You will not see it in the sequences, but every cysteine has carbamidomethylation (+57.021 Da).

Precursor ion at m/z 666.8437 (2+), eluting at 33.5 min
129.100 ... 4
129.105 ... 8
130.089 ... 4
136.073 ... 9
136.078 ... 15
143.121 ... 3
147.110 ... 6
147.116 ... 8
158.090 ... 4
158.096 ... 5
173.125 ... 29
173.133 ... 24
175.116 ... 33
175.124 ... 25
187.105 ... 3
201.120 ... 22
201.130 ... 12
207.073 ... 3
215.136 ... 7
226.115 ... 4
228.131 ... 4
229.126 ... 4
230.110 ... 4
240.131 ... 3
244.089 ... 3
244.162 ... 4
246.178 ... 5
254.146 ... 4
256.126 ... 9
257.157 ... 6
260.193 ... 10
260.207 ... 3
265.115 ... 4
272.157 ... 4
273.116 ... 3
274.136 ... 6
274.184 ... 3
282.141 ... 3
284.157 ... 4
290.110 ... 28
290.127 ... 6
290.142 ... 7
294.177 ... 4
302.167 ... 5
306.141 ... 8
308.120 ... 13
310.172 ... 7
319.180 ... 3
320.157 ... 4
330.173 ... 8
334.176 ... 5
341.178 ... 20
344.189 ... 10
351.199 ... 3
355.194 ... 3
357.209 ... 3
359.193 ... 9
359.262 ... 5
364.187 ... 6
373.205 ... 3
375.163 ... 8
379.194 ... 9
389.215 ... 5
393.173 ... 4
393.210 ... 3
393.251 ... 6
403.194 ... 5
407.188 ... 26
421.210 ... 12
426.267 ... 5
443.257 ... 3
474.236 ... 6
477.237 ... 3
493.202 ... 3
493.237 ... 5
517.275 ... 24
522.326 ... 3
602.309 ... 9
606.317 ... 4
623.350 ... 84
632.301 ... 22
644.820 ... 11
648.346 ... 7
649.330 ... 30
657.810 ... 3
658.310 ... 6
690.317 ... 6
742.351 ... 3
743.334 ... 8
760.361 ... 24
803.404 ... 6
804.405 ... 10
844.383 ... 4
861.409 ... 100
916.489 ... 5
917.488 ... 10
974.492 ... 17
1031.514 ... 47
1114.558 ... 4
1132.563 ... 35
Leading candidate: SLTGITQDQVDR
Match probability: 99%
Elemental formula: C54H93N17O22
Matched intensity: 32%
Protein: 3'-5' exoribonuclease 1 (ERI1, Q8IV48)
Protein positions: 188-199
Neutral mass: 1331.673 Da
Order taken from the database: S1-L2, V10-R12
Interpreted peaks: y1-NH3 (158.090), y2-NH3 (273.116), b3-H2O (284.157), b3 (302.167), b4-H2O (341.178), b4 (359.193), y3 (389.215), y4 (517.275), y5 (632.301), y6-H2O (742.351), y6-NH3 (743.334), y6 (760.361), y7-NH3 (844.383), y7 (861.409), y8 (974.492), y9 (1031.514), y10-H2O (1114.558), y10 (1132.563)

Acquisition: Sampled organism(s): Homo sapiens. The spectra were recorded with HCD fragmentation.